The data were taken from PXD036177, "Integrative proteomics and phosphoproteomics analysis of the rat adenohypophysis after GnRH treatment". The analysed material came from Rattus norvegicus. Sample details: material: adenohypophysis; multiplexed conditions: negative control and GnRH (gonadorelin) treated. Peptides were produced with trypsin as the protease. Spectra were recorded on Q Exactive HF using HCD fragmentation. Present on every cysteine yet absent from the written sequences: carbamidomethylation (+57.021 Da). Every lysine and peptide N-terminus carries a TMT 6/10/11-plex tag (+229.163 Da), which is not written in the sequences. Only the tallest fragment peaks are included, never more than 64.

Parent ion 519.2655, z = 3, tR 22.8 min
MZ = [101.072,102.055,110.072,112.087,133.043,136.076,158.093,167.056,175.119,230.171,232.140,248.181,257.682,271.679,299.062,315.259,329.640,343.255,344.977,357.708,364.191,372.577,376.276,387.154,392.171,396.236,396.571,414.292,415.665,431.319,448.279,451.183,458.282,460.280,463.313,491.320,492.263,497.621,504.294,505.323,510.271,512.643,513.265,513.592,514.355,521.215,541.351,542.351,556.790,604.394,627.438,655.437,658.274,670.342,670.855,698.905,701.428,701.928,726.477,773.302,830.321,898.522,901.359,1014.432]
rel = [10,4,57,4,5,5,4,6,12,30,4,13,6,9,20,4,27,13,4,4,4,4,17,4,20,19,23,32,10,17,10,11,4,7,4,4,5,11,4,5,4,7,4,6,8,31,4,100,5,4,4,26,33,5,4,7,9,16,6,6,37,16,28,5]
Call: LAQIAGDHECGR
Est. probability: 0.99
Alternative assignments: none
Elemental formula: C61[13C]4H107N20[15N]O21S | Intensity explained: 67% | Observed mass: 1554.775 Da | Order not shown by the fragments: none
Peak annotations: 101.072 (Q immonium); 102.055 (E immonium); 110.072 (H immonium); 112.087 (R-NH3 immonium); 133.043 (C(cam) immonium); 158.093 (y1-NH3+); 175.119 (y1+); 230.171 (tag ion); 232.140 (y2+); 315.259 (a1+); 329.640 (y5++); 343.255 (b1+); 387.154 (y6++); 392.171 (y3+); 414.292 (b2+); 415.665 (y7++); 451.183 (y8++); 513.265 (parent-H2O+++); 513.592 (parent-NH3+++); 514.355 (a3+); 521.215 (y4+); 542.351 (b3+); 627.438 (a4+); 655.437 (b4+); 658.274 (y5+); 726.477 (b5+); 773.302 (y6+); 830.321 (y7+); 898.522 (b7+); 901.359 (y8+)